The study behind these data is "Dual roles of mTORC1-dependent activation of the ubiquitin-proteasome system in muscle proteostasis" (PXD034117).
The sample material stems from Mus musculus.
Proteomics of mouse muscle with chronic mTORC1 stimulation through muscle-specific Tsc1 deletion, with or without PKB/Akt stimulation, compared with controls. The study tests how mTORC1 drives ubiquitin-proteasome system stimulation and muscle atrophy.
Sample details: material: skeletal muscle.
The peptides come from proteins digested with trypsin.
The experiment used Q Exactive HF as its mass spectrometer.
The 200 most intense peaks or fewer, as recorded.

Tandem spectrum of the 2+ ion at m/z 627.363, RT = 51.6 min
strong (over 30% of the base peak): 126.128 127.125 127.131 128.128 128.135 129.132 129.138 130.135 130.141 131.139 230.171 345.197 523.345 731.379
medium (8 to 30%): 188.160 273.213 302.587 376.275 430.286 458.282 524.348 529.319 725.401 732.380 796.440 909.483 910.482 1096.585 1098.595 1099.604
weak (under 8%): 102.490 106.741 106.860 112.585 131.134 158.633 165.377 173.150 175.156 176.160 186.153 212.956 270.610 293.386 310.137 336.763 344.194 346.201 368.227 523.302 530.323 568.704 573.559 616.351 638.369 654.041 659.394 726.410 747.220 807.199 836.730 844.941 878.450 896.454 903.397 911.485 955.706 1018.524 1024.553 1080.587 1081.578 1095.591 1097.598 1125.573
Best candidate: [TMT6plex]-DIASDFK[TMT6plex] - almost certain, 99%
PTMs: a TMT 6/10/11-plex tag on the N-terminus and a TMT 6/10/11-plex tag on K7
Theoretical neutral mass: 1252.7069 Da
Share of listed intensity explained: 83%
Backbone bonds with an ion: 6 of 6
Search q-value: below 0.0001
Protein match: Nebulin (Neb, A0A571BF58)
Organism: Mus musculus
Neutral mass: 1252.711 Da
Order taken from the database: none
Assignments: 126.128 is reporter, 127.125 is reporter, 127.131 is reporter, 128.128 is reporter, 128.135 is reporter, 129.132 is reporter, 129.138 is reporter, 130.135 is reporter, 130.141 is reporter, 131.134 is reporter, 131.139 is reporter, 230.171 is intact tag, 345.197 is b1, 346.201 is b1 M+1, 376.275 is y1, 430.286 is a2, 458.282 is b2, 523.345 is y2, 524.348 is y2 M+1, 529.319 is b3, 530.323 is b3 M+1, 616.351 is b4, 638.369 is y3, 725.401 is y4, 726.410 is y4 M+1, 731.379 is b5, 732.380 is b5 M+1, 796.440 is y5, 878.450 is b6